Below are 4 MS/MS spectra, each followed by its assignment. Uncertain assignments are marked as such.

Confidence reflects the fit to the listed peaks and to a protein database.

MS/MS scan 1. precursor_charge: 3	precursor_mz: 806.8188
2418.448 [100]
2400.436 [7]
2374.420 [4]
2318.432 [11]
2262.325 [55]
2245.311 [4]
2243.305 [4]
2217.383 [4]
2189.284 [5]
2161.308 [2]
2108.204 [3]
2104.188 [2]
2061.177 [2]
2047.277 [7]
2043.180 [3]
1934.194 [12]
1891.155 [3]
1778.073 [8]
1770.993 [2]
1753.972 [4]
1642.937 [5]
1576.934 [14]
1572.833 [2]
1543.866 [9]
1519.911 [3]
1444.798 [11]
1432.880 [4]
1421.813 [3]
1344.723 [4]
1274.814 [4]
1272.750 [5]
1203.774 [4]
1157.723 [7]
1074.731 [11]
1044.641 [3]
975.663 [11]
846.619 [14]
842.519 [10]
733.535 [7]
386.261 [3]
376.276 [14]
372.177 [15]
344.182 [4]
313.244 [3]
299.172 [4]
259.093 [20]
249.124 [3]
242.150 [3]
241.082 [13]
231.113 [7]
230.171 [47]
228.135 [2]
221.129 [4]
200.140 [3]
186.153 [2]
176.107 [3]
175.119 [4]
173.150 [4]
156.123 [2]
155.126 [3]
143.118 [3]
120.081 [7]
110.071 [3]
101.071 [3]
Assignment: [TMT6plex]-TGLIK[Succinyl]GSGTAEVELK[TMT6plex]K[TMT6plex]
Match confidence: strong
Share of listed intensity explained: 45%; Organism: Homo sapiens
Identified fragments:
376.28  y1
733.54  y2
846.62  y3
975.66  y4
1074.73  y5
1203.77  y6
1274.81  y7
1432.88  y9
1519.91  y10
1576.93  y11
842.52  b5
1344.72  b11
1572.83  b13
2043.18  b15
2418.45  parent
230.17  intact tag

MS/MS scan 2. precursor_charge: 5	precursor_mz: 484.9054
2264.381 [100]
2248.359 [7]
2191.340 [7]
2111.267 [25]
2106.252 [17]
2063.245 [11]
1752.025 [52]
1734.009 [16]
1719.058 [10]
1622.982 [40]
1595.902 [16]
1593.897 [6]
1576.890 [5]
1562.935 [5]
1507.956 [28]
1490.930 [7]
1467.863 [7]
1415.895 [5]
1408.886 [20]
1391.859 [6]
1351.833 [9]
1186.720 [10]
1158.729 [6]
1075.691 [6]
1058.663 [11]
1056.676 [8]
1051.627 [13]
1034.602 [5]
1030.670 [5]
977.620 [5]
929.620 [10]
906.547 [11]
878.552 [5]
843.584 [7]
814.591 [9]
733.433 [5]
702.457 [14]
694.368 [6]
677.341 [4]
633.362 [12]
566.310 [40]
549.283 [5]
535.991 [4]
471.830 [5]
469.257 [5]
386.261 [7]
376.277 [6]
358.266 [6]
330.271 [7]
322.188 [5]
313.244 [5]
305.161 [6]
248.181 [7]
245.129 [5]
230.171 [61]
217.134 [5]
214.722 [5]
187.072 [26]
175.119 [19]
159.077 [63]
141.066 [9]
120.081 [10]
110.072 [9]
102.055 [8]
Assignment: [TMT6plex]-K[TMT6plex]N[Deamidated]GFVVLK[TMT6plex]GRPC[Carbamidomethyl]K[TMT6plex]
Match confidence: weak
Identified fragments:
376.28  y1
633.36  y3
1415.90  y8
1719.06  y11
702.46  b2
906.55  b4
358.27  y1-H2O
1186.72  y6-NH3
878.55  a4
120.08  immonium F
230.17  intact tag

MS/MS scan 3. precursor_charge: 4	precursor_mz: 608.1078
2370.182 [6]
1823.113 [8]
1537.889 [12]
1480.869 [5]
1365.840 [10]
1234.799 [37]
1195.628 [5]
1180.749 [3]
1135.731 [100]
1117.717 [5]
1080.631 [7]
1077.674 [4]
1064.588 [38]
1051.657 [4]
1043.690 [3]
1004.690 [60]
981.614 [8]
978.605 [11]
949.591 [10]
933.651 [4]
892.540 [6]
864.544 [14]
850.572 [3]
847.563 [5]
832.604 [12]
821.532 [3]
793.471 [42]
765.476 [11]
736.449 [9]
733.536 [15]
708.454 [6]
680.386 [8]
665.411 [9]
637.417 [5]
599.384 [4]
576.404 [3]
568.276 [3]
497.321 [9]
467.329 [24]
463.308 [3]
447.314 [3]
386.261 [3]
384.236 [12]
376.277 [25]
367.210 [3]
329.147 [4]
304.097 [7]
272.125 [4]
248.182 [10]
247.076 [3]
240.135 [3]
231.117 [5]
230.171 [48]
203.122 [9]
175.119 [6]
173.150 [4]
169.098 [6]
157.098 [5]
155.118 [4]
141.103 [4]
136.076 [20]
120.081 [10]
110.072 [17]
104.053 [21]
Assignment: LNRLPAAGVGDMVMATVK[TMT6plex]K[TMT6plex]
Match confidence: very strong
Share of listed intensity explained: 78%; Organism: Homo sapiens
Identified fragments:
376.28  y1
733.54  y2
832.60  y3
933.65  y4
467.33  y4^2
1004.69  y5
1135.73  y6
1234.80  y7
1365.84  y8
1480.87  y9
1537.89  y10
384.24  b3
497.32  b4
665.41  b6
736.45  b7
793.47  b8
892.54  b9
1064.59  b11
1195.63  b12
1117.72  y6-H2O
367.21  b3-NH3
637.42  a6
708.45  a7
765.48  a8
864.54  a9
141.10  internal PA-CO
157.10  internal GV
169.10  internal PA
203.12  internal MV-CO
231.12  internal MV
240.14  internal PAA
247.08  internal DM
272.13  internal VGD
304.10  internal GDM
329.15  internal GVGD
104.05  immonium M
230.17  intact tag

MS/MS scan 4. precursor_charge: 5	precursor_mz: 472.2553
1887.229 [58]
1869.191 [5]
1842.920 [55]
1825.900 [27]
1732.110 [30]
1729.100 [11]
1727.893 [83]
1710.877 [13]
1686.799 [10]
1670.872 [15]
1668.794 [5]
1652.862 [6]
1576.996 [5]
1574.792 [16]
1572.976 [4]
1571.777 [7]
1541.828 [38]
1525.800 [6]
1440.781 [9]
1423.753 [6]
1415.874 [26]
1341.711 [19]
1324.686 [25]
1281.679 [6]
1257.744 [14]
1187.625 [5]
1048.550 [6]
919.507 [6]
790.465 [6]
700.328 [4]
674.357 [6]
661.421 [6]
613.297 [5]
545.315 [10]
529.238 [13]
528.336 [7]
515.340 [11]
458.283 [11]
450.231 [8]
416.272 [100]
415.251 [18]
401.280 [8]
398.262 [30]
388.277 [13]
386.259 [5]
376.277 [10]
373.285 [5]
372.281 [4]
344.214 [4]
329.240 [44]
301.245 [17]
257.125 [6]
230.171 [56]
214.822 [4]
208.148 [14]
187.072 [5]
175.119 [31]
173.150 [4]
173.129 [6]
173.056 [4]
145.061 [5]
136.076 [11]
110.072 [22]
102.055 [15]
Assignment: [TMT6plex]-VSVN[Deamidated]GETVHREEEK[TMT6plex]ER
Match confidence: strong
Share of listed intensity explained: 65%; Organism: Homo sapiens
Identified fragments:
175.12  y1
661.42  y3
790.47  y4
919.51  y5
1048.55  y6
1341.71  y8
1440.78  y9
1541.83  y10
1670.87  y11
1727.89  y12
1842.92  y13
329.24  b1
416.27  b2
515.34  b3
1187.63  y7-NH3
1324.69  y8-NH3
1423.75  y9-NH3
1652.86  y11-H2O
1710.88  y12-NH3
1825.90  y13-NH3
398.26  b2-H2O
301.25  a1
388.28  a2
145.06  internal N[Deamidated]G-CO
173.06  internal N[Deamidated]G
187.07  internal GE
102.06  immonium E
110.07  immonium H
230.17  intact tag

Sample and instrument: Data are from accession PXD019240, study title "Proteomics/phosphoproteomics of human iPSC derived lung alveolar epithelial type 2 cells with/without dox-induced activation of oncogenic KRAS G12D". The sample material stems from Homo sapiens. Proteins were cut into peptides with trypsin. Source instrument: Q Exactive HF-X. Fragment peaks have been charge-reduced to 1+ wherever their charge could be determined.